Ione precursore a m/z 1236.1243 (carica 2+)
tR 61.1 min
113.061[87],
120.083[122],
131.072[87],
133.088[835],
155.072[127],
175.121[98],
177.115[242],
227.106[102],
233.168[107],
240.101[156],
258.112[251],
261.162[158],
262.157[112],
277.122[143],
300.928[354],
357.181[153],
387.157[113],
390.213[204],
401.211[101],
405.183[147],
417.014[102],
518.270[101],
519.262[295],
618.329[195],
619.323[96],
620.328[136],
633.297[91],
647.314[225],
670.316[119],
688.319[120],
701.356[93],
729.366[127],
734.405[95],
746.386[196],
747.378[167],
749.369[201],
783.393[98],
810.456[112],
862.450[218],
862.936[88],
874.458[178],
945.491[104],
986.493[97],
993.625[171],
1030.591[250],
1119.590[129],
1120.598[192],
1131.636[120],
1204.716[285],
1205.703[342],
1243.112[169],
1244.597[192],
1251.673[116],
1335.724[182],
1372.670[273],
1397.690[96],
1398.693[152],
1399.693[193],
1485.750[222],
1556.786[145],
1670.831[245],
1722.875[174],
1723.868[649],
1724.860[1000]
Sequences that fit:
1. GTELESAINALQD(-18.01)GEVLMVENTR (0.60)
2. GTELESAINALQDGE(-18.01)VLMVENTR (0.30)
Same sequence; the site is what is uncertain.
Source protein: Phosphoglycerate kinase (pgk, A0A9Q3SV66)
Peak labels, taking the likeliest candidate: y1 (175.121); y3 (390.213); b4 (401.211); y4 (519.262); y5 (618.329); b7-18 (670.316); b7 (688.319); y6 (749.369); b8-18 (783.393); y7 (862.450); b10 (986.493); y11 (1244.597); y12 (1372.670); y13 (1485.750); y14 (1556.786); y15 (1670.831); b17 (1722.875)

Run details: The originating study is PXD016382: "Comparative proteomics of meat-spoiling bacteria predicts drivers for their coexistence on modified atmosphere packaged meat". Experimental condition: material: bacterial cells; medium: meat simulation medium; time: exponential growth phase. The protease here was trypsin. Tandem mass spectra were obtained on Q Exactive HF-X by means of HCD fragmentation.